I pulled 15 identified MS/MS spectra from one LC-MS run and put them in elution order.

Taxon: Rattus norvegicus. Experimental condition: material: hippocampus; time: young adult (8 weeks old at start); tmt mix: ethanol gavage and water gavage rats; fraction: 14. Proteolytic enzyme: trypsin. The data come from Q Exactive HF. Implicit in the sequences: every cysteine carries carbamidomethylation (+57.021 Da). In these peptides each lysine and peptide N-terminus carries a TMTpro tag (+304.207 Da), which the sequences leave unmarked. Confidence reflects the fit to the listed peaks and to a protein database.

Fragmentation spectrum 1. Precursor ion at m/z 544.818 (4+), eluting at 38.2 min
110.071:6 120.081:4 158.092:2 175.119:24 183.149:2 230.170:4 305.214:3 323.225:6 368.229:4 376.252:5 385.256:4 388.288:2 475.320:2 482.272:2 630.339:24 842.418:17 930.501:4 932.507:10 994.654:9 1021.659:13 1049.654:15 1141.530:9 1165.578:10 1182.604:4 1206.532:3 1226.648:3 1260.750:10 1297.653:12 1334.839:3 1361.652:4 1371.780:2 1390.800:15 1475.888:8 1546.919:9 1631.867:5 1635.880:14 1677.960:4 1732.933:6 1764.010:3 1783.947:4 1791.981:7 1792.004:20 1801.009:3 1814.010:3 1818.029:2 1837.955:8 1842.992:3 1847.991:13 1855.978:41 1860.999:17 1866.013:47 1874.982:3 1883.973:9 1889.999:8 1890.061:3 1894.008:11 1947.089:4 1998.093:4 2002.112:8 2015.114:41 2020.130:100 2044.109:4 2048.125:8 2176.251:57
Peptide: AVSKPSRPDMNPIR
Estimated confidence: 99%
Alternative assignments: none in contention
Formula: C82[13C]14H164N24[15N]4O26S | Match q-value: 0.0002 | Observed mass: 2175.243 Da | Residues whose order the peaks leave open: S3-K4, P5-R7, P8-D9, P12-I13
Assigned peaks:
y1-NH3	158.092
y1	175.119
cleaved tag	305.214
y3-NH3	368.229
b1	376.252
y3	385.256
b2	475.320
y4-NH3	482.272
y5	630.339
y7	842.418
b4	994.654
y10-NH3	1165.578
y10	1182.604
b7	1334.839
b9	1546.919
b10	1677.960
a11	1764.010
b11	1792.004
y13	1801.009
parent	2176.251

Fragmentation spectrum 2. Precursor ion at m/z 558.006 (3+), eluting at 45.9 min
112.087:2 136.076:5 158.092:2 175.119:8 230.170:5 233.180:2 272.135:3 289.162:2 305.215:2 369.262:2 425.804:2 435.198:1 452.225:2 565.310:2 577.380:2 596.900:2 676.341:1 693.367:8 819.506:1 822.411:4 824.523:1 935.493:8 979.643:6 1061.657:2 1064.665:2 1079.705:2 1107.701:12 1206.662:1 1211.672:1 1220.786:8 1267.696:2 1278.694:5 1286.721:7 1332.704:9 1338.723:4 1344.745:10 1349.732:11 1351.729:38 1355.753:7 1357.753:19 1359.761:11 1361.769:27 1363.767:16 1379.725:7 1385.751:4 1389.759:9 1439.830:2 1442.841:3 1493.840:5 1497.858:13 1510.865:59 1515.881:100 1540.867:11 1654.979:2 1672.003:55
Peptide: KLEQLYNR
Estimated confidence: 90%
Alternative assignments: none in contention
Formula: C63[13C]14H128N16[15N]4O20 | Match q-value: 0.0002 | Observed mass: 1670.996 Da | Residues whose order the peaks leave open: none
Assigned peaks:
immonium R-NH3	112.087
immonium Y	136.076
y1-NH3	158.092
y1	175.119
y2-NH3	272.135
y2	289.162
cleaved tag	305.215
b1++	369.262
b2++	425.804
y3-NH3	435.198
y3	452.225
y4	565.310
y5-NH3	676.341
y5	693.367
y6	822.411
y7	935.493
b3	979.643
a4	1079.705
b4	1107.701
b5	1220.786
parent	1672.003

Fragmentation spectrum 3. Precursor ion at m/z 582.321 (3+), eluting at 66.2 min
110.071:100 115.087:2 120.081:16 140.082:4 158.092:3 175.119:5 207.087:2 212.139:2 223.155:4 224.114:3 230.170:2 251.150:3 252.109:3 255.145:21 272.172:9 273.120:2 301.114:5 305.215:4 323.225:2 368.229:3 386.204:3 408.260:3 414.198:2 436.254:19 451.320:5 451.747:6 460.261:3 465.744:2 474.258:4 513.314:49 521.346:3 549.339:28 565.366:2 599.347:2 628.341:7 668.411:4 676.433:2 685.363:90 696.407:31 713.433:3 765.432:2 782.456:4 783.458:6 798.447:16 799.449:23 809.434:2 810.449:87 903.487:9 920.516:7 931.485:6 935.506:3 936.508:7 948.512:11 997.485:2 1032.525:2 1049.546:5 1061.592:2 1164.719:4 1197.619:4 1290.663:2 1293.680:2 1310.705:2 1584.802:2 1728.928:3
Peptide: MLFNHIGDGALPR
Estimated confidence: 99%
Alternative assignments: none in contention
Formula: C72[13C]7H126N20[15N]2O20S | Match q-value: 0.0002 | Observed mass: 1743.941 Da | Residues whose order the peaks leave open: G9-L11
Assigned peaks:
immonium H	110.071
immonium F	120.081
y1-NH3	158.092
y1	175.119
internal HI-CO	223.155
internal NH-CO	224.114
internal HI	251.150
internal NH	252.109
y2-NH3	255.145
y2	272.172
internal GDGA	301.114
cleaved tag	305.215
y3-NH3	368.229
a1	408.260
b1	436.254
b5-NH3++	465.744
b5++	474.258
y5	513.314
a2	521.346
b2	549.339
y6	628.341
a3	668.411
y7	685.363
b3	696.407
a4	782.456
y8	798.447
b4	810.449
y9	935.506
y10-NH3	1032.525
y10	1049.546

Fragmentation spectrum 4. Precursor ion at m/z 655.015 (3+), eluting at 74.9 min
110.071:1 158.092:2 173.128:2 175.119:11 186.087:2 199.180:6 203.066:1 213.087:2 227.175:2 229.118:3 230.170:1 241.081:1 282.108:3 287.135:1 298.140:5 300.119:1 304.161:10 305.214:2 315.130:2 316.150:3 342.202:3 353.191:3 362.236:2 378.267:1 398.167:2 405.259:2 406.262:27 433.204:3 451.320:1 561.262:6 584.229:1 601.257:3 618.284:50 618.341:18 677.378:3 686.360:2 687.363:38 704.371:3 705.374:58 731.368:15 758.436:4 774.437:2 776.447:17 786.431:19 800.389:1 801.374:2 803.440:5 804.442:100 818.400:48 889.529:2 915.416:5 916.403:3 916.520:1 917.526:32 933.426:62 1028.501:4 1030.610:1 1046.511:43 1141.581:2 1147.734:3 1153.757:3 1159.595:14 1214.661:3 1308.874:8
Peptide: TPDSVIIDSLGQEER
Estimated confidence: 99%
Alternative assignments: none in contention
Formula: C77[13C]7H140N20[15N]2O31 | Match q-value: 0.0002 | Observed mass: 1962.023 Da | Residues whose order the peaks leave open: P2-D3
Assigned peaks:
y1-NH3	158.092
y1	175.119
internal GQ	186.087
internal II-CO	199.180
internal DS	203.066
internal PD	213.087
internal II	227.175
internal ID	229.118
internal PDS-H2O	282.108
y2-NH3	287.135
internal IDS-H2O	298.140
internal PDS	300.119
y2	304.161
cleaved tag	305.214
internal GQE	315.130
internal IDS	316.150
internal IID	342.202
a1	378.267
b1	406.262
y3	433.204
y4	561.262
y5-NH3	601.257
y5	618.284
b3	618.341
a4	677.378
b4-H2O	687.363
b4	705.374
y6	731.368
a5	776.447
b5-H2O	786.431
y7-H2O	800.389
y7-NH3	801.374
b5	804.442
y7	818.400
a6	889.529
y8-H2O	915.416
y8-NH3	916.403
b6	917.526
y8	933.426
y9-H2O	1028.501
b7	1030.610
y9	1046.511
y10-H2O	1141.581
y10	1159.595
b9-H2O	1214.661

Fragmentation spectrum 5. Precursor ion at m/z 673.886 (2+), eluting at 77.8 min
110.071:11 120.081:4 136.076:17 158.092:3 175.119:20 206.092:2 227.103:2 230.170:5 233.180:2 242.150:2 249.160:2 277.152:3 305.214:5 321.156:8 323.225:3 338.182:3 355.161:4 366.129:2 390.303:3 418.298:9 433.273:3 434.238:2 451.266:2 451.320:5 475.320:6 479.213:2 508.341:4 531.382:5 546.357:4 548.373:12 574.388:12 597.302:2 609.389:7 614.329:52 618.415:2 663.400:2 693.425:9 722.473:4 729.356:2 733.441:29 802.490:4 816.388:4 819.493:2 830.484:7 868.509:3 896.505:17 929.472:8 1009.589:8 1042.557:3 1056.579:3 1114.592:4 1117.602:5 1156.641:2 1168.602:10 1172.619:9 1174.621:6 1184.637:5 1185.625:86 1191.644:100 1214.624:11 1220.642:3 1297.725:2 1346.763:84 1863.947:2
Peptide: LLSDYLYR
Estimated confidence: 99%
Alternative assignments: none in contention
Formula: C57[13C]7H100N12[15N]2O17 | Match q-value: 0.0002 | Observed mass: 1345.757 Da | Residues whose order the peaks leave open: none
Assigned peaks:
immonium Y	136.076
y1-NH3	158.092
y1	175.119
cleaved tag	305.214
y2-NH3	321.156
y2	338.182
internal SDY	366.129
a1	390.303
b1	418.298
y3-NH3	434.238
y3	451.266
internal LSDY	479.213
b2	531.382
y4-NH3	597.302
y4	614.329
b3	618.415
y5	729.356
b4	733.441
y6	816.388
a5	868.509
b5	896.505
y7	929.472
b6	1009.589
parent	1346.763

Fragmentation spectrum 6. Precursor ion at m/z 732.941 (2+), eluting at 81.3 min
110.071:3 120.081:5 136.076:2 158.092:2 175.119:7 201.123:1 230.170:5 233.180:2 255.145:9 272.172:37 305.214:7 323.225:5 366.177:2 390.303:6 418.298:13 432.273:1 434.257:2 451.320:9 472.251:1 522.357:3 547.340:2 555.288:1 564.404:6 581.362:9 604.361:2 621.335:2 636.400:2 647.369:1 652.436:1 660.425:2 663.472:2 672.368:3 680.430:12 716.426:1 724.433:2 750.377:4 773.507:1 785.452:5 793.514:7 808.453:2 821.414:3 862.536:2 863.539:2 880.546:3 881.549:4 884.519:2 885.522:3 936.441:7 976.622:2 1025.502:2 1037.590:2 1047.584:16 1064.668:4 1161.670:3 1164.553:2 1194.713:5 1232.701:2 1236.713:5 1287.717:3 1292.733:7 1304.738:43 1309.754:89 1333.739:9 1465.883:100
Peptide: IYVISLAEPR
Estimated confidence: 99%
Alternative assignments: none in contention
Formula: C62[13C]7H114N14[15N]2O18 | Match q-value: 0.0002 | Observed mass: 1463.867 Da | Residues whose order the peaks leave open: none
Assigned peaks:
immonium Y	136.076
y1-NH3	158.092
y1	175.119
y2-NH3	255.145
y2	272.172
cleaved tag	305.214
a1	390.303
b1	418.298
y4	472.251
b2	581.362
a3	652.436
y6	672.368
b3	680.430
parent-NH3++	724.433
y7	785.452
b4	793.514
b5-H2O	862.536
b5	880.546
b5 isotope	881.549
y8	884.519
y9	1047.584
b7	1064.668

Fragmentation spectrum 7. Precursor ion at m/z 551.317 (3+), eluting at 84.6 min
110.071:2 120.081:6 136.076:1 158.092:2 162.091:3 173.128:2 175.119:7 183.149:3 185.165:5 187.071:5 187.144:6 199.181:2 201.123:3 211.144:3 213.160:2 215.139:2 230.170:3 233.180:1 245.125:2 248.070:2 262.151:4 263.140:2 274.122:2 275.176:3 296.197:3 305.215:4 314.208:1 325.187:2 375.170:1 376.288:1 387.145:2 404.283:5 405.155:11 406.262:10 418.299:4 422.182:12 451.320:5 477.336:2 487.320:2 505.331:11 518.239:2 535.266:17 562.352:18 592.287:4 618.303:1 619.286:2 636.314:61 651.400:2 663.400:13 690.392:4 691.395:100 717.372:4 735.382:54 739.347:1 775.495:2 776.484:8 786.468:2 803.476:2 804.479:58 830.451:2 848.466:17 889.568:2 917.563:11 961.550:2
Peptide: TVGELLVTICSR
Estimated confidence: 99%
Alternative assignments: none in contention
Formula: C65[13C]7H127N17[15N]2O22S | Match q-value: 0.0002 | Observed mass: 1650.929 Da | Residues whose order the peaks leave open: none
Assigned peaks:
y1-NH3	158.092
internal VT-CO	173.128
y1	175.119
internal LV-CO	185.165
internal GE	187.071
internal TI-CO	187.144
internal VT	201.123
internal LV	213.160
internal TI	215.139
y2-NH3	245.125
internal CS	248.070
y2	262.151
internal IC	274.122
internal LVT-H2O	296.197
cleaved tag	305.215
internal LVT	314.208
internal TIC	375.170
y3-NH3	405.155
b1	406.262
y3	422.182
a2	477.336
b2-H2O	487.320
b2	505.331
y4-NH3	518.239
y4	535.266
b3	562.352
y5-H2O	618.303
y5-NH3	619.286
y5	636.314
a4	663.400
b4	691.395
y6-H2O	717.372
y6	735.382
a5	776.484
b5-H2O	786.468
b5	804.479
y7-H2O	830.451
y7	848.466
a6	889.568
b6	917.563
y8	961.550

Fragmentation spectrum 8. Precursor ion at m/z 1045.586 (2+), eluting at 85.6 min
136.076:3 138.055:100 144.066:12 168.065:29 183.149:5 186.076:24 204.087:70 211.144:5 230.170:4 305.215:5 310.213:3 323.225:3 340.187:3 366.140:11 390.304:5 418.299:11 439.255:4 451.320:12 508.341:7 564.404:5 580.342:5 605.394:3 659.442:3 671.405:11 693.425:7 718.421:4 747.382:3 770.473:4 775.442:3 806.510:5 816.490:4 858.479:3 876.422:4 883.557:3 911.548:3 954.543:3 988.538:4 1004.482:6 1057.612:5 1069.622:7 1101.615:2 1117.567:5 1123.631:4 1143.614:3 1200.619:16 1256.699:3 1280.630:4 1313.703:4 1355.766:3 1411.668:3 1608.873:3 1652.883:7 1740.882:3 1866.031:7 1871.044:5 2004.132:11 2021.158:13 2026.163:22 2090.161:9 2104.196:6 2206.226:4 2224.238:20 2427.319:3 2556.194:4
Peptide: IWNGM[+15.9949]VGELVYGK
Estimated confidence: 90%
Alternative assignments: none in contention
Formula: C84[13C]14H154N18[15N]4O25S | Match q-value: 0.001 | Observed mass: 2089.157 Da | Residues whose order the peaks leave open: W2-N3, M5-V6, G7-E8
Assigned peaks:
immonium Y	136.076
cleaved tag	305.215
a1	390.304
b1	418.299
y1	451.320
y2	508.341
y3	671.405
b3	718.421
y4	770.473
b4	775.442
b5-CH4SO	858.479
y5	883.557
y7	1069.622
b8-CH4SO	1143.614
b9-CH4SO	1256.699
b10-CH4SO	1355.766
y12-CH4SO	1608.873
parent	2090.161

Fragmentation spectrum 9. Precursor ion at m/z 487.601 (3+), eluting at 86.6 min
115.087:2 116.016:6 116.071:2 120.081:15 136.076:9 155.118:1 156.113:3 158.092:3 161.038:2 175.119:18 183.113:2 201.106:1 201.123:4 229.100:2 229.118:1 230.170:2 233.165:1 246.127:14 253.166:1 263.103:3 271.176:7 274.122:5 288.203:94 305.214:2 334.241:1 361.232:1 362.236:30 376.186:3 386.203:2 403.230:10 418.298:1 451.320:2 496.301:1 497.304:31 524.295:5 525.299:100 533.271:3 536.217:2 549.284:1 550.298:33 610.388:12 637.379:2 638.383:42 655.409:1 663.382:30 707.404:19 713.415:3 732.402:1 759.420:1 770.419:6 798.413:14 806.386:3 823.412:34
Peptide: GYICIFDIR
Estimated confidence: 99%
Alternative assignments: none in contention
Formula: C61[13C]7H106N14[15N]2O17S | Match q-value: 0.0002 | Observed mass: 1459.781 Da | Residues whose order the peaks leave open: none
Assigned peaks:
immonium F	120.081
immonium Y	136.076
y1-NH3	158.092
y1	175.119
internal DI-CO	201.123
internal DI	229.118
internal IC-CO	246.127
internal FD	263.103
y2-NH3	271.176
internal IC	274.122
y2	288.203
cleaved tag	305.214
a1	334.241
b1	362.236
internal IFD	376.186
y3-NH3	386.203
y3	403.230
a2	497.304
b2	525.299
y4-NH3	533.271
internal CIFD	536.217
y4	550.298
a3	610.388
b3	638.383
y5	663.382
a4	770.419
b4	798.413
y6-NH3	806.386
y6	823.412

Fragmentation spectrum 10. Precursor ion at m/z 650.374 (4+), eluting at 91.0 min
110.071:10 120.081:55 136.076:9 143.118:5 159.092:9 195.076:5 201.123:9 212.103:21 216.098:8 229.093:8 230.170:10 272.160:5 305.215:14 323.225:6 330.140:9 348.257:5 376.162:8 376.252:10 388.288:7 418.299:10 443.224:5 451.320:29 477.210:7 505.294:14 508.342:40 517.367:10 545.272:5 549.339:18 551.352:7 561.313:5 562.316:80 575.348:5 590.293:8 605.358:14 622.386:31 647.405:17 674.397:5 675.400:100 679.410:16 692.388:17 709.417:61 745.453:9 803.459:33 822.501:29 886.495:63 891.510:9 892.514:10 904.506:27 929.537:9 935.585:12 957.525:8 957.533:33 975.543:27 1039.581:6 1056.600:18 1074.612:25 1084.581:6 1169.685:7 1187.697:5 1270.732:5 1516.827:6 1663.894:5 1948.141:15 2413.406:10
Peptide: AEGLQTAVLTNNFLLSNGK
Estimated confidence: 99%
Alternative assignments: none in contention
Formula: C103[13C]14H194N26[15N]4O35 | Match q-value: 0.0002 | Observed mass: 2597.467 Da | Residues whose order the peaks leave open: T10-N12
Assigned peaks:
immonium F	120.081
internal LS	201.123
internal TN	216.098
internal NN	229.093
internal TAV	272.160
cleaved tag	305.215
internal TNN	330.140
a1	348.257
internal NNF	376.162
b1	376.252
internal LTNN	443.224
y1	451.320
internal TNNF	477.210
b2	505.294
y2	508.342
b3	562.316
y3-NH3	605.358
y3	622.386
a4	647.405
b4	675.400
y4-NH3	692.388
y4	709.417
b5	803.459
y5	822.501
b6-H2O	886.495
b6	904.506
y6	935.585
b7-H2O	957.533
b7	975.543
b8-H2O	1056.600
b8	1074.612
b9-H2O	1169.685
b9	1187.697
b10-H2O	1270.732
b12	1516.827
b13	1663.894

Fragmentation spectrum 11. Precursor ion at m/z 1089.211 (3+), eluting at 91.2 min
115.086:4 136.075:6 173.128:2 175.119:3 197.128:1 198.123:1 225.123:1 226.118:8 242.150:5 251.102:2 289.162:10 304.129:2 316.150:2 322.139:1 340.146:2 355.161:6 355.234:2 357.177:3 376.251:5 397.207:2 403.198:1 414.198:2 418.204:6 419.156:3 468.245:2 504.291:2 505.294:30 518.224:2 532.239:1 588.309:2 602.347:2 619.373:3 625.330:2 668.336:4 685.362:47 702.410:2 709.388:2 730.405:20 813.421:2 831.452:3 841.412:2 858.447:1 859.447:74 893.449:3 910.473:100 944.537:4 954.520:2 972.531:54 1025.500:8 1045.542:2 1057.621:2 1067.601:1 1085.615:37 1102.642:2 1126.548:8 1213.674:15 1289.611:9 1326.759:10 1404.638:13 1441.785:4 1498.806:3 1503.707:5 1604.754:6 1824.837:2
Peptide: AEPQELLQLDGYTVDYTDPQPGLEGGR
Estimated confidence: 99%
Alternative assignments: none in contention
Formula: C137[13C]7H222N34[15N]2O50 | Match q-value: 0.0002 | Observed mass: 3264.611 Da | Residues whose order the peaks leave open: G22-L23
Assigned peaks:
immonium Y	136.075
y1	175.119
internal PQ-CO	198.123
internal PQ	226.118
internal LQ	242.150
y3	289.162
internal GYT-H2O	304.129
internal TVD	316.150
internal GYT	322.139
internal EPQ	355.161
internal LLQ	355.234
internal QLD	357.177
b1	376.251
internal PGLE	397.207
internal QLDG	414.198
y4	418.204
internal PQEL	468.245
b2	505.294
y6	588.309
b3	602.347
y7-NH3	668.336
y7	685.362
a4	702.410
internal PQELLQ	709.388
b4	730.405
y8	813.421
a5	831.452
b5	859.447
y9-NH3	893.449
y9	910.473
a6	944.537
b6-H2O	954.520
b6	972.531
y10	1025.500
a7	1057.621
b7-H2O	1067.601
b7	1085.615
y11	1126.548
b8	1213.674
y12	1289.611
b9	1326.759
y13	1404.638
b10	1441.785
b11	1498.806
y14	1503.707
y15	1604.754
y17	1824.837

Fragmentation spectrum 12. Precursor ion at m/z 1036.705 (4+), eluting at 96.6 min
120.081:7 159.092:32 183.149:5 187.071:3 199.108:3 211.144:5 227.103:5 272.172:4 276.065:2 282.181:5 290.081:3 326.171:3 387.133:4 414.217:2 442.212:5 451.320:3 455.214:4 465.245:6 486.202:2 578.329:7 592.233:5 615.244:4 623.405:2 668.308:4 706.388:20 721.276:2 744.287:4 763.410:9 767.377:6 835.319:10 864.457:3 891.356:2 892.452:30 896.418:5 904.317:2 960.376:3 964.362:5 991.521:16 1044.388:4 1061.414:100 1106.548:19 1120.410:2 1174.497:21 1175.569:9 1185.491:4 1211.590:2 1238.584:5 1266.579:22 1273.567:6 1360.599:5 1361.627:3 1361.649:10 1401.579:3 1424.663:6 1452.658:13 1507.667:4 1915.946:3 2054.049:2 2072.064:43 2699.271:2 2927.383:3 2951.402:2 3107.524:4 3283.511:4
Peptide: CLQGEVDCWPLACPEVECEFSVLPENECCPR
Estimated confidence: 99%
Alternative assignments: none in contention
Formula: C168[13C]7H268N44[15N]2O58S6 | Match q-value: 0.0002 | Observed mass: 4142.791 Da | Residues whose order the peaks leave open: P10-E19, P30-R31
Assigned peaks:
immonium F	120.081
immonium W	159.092
internal PL-CO	183.149
internal GE	187.071
internal PE-CO	199.108
internal PL	211.144
internal PE	227.103
y2	272.172
internal DC	276.065
internal PLA	282.181
internal EC	290.081
internal PEV	326.171
internal CPE	387.133
internal PLAC	442.212
internal PEVE	455.214
b1	465.245
internal CPEV	486.202
b2	578.329
y4	592.233
internal PEVEC	615.244
internal PLACPE	668.308
b3	706.388
y5	721.276
internal PEVECE	744.287
b4	763.410
y6	835.319
a5	864.457
b5	892.452
y7	964.362
b6	991.521
y8-NH3	1044.388
y8	1061.414
b7	1106.548
y9	1174.497
a8	1238.584
b8	1266.579
y10	1273.567
y11	1360.599
a9	1424.663
b9	1452.658
y12	1507.667

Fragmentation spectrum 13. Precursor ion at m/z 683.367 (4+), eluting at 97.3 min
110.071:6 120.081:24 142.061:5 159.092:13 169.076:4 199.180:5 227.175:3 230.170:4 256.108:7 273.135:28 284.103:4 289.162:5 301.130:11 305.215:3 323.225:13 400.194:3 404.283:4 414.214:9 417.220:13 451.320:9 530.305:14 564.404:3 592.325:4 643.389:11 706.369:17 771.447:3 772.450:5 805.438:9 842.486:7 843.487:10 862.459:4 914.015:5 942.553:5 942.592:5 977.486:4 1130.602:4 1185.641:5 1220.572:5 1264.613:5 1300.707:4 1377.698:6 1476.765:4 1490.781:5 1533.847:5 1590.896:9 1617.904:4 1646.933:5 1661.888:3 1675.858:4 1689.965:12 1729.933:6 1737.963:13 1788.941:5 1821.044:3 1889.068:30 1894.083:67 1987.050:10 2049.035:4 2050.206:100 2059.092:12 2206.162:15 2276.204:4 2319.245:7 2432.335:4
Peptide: NWLLFACHVTNEVAQLIQGGR
Estimated confidence: 90%
Alternative assignments: none in contention
Formula: C116[13C]7H193N33[15N]2O33S | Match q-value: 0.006 | Observed mass: 2729.439 Da | Residues whose order the peaks leave open: N1-V13, G19-R21
Assigned peaks:
immonium H	110.071
immonium F	120.081
immonium W	159.092
y3	289.162
cleaved tag	305.215
y4-NH3	400.194
y4	417.220
y5	530.305
y6	643.389
y7	771.447
y8	842.486

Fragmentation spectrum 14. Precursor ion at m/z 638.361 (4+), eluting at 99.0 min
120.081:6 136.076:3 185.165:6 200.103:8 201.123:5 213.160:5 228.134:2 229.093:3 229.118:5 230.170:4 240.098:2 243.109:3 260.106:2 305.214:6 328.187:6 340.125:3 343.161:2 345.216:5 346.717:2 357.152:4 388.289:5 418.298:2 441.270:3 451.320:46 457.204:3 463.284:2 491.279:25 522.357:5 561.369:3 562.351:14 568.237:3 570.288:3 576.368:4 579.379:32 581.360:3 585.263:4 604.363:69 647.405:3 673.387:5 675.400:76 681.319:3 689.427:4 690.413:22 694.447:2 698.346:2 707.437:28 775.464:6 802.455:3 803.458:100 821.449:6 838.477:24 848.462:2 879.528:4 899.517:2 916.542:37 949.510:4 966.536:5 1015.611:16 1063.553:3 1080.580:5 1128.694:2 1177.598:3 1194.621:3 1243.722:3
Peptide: GELAQLVIDLNNQMQQK
Estimated confidence: 99%
Alternative assignments: none in contention
Formula: C98[13C]14H190N26[15N]4O34S | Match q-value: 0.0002 | Observed mass: 2549.415 Da | Residues whose order the peaks leave open: G1-E2
Assigned peaks:
internal LV-CO	185.165
internal AQ	200.103
internal ID-CO	201.123
internal LV	213.160
internal LN	228.134
internal NN	229.093
internal ID	229.118
internal NQ	243.109
internal QM	260.106
cleaved tag	305.214
internal VID	328.187
internal DLN	343.161
internal NNQ	357.152
internal LVID	441.270
y1	451.320
internal DLNN	457.204
a2	463.284
b2	491.279
y2-H2O	561.369
y2-NH3	562.351
a3	576.368
y2	579.379
b3	604.363
a4	647.405
b4	675.400
y3-H2O	689.427
y3-NH3	690.413
y3	707.437
a5	775.464
b5	803.458
y4-NH3	821.449
y4	838.477
b6-NH3	899.517
b6	916.542
y5-NH3	949.510
y5	966.536
b7	1015.611
y6-NH3	1063.553
y6	1080.580
b8	1128.694
y7-NH3	1177.598
y7	1194.621
b9	1243.722

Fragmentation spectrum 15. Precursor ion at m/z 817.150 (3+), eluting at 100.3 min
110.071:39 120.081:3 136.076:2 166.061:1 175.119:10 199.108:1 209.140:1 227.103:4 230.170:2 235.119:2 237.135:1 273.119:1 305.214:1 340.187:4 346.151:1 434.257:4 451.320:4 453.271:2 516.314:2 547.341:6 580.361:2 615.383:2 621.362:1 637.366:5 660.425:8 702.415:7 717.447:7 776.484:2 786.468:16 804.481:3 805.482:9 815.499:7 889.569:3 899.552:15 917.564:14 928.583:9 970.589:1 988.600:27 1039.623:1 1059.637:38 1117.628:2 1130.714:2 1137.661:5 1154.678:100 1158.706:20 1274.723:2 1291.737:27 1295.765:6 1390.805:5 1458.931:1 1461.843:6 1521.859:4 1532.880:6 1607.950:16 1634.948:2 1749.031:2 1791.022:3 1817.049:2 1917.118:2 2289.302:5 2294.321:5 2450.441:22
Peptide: ELLGSIAAVHPEIISVLLDR
Estimated confidence: 99%
Alternative assignments: none in contention
Formula: C105[13C]7H190N26[15N]2O32 | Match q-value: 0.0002 | Observed mass: 2448.428 Da | Residues whose order the peaks leave open: P11-E12, L17-D19
Assigned peaks:
immonium H	110.071
y1	175.119
internal PE-CO	199.108
internal VH-CO	209.140
internal PE	227.103
internal HP	235.119
internal VH	237.135
y2-NH3	273.119
cleaved tag	305.214
internal PEI	340.187
b1	434.257
internal PEII	453.271
y4	516.314
b2	547.341
y5	615.383
y11-H2O++	637.366
b3	660.425
y6	702.415
b4	717.447
a5	776.484
b5-H2O	786.468
b5	804.481
y7	815.499
a6	889.569
b6-H2O	899.552
b6	917.564
y8	928.583
b7-H2O	970.589
b7	988.600
y9-H2O	1039.623
b8	1059.637
a9	1130.714
y10-NH3	1137.661
y10	1154.678
b9	1158.706
y11	1291.737
b10	1295.765
y12	1390.805
y13	1461.843
b12	1521.859
y14	1532.880
b13	1634.948
b15-H2O	1817.049